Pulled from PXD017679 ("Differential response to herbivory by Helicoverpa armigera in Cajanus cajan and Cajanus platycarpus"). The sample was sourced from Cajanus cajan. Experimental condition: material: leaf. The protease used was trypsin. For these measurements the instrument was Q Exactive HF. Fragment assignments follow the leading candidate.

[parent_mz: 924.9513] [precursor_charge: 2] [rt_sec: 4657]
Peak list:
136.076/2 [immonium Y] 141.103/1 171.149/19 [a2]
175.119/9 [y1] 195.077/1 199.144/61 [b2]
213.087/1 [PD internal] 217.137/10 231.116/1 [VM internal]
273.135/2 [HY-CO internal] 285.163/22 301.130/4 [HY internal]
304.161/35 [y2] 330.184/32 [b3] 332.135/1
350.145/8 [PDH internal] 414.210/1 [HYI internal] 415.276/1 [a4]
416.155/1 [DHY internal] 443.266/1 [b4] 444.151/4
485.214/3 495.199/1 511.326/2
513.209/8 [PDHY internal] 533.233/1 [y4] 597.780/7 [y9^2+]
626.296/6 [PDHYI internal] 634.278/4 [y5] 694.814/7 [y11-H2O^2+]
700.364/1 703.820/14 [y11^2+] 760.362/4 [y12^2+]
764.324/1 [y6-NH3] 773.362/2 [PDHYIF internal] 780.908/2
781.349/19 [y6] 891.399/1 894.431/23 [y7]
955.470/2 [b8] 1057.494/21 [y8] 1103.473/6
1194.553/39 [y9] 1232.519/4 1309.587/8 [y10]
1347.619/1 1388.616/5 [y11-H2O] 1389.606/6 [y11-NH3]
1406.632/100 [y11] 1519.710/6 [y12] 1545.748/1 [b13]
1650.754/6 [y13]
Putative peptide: VVMIPDHYIFTNDER (confidence 99%)
Modifications: none
Chemical formula: C83H125N21O25S
Share of listed intensity explained: 89%
Bond coverage: 12 of 14
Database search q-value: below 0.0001
Source protein: 3-isopropylmalate dehydratase (KK1_006227, A0A151U2U8)
Protein's organism: Cajanus cajan
Precursor neutral mass: 1847.888 Da
Order taken from the database: N12-D13